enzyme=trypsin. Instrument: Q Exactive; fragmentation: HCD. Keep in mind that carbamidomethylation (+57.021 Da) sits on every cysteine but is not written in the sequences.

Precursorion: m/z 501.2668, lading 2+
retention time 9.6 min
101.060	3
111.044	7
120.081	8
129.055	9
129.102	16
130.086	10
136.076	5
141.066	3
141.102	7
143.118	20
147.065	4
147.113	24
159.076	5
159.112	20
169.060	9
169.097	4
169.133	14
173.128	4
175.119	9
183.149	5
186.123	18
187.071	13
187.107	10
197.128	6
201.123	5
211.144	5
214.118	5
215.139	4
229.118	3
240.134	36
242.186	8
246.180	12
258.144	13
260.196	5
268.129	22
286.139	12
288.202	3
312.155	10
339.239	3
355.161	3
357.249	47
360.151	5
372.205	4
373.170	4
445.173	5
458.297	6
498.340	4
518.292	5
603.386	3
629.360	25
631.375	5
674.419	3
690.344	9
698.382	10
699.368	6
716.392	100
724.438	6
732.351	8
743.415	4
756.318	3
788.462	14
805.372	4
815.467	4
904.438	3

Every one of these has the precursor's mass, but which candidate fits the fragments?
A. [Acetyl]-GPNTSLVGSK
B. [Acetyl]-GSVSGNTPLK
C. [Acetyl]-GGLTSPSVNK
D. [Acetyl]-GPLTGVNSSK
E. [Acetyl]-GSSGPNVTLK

B, peptide [Acetyl]-GSVSGNTPLK.

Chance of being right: 99%
Interpreted peaks:
| m/z | ion |
|---|---|
| 147.113 | y_1 |
| 260.196 | y_2 |
| 357.249 | y_3 |
| 458.297 | y_4 |
| 629.360 | y_6 |
| 716.392 | y_7 |
| 815.467 | y_8 |
| 187.071 | b_2 |
| 286.139 | b_3 |
| 373.170 | b_4 |
| 129.102 | y_1-18 |
| 130.086 | y_1-17 |
| 242.186 | y_2-18 |
| 339.239 | y_3-18 |
| 698.382 | y_7-18 |
| 699.368 | y_7-17 |
| 169.060 | b_2-18 |
| 268.129 | b_3-18 |
| 355.161 | b_4-18 |
| 159.076 | a_2 |
| 258.144 | a_3 |
| 159.112 | int. SV-28 |
| 169.097 | int. SV-18 |
| 183.149 | int. PL-28 |
| 187.107 | int. SV |
| 211.144 | int. PL |
| 360.151 | int. SGNT |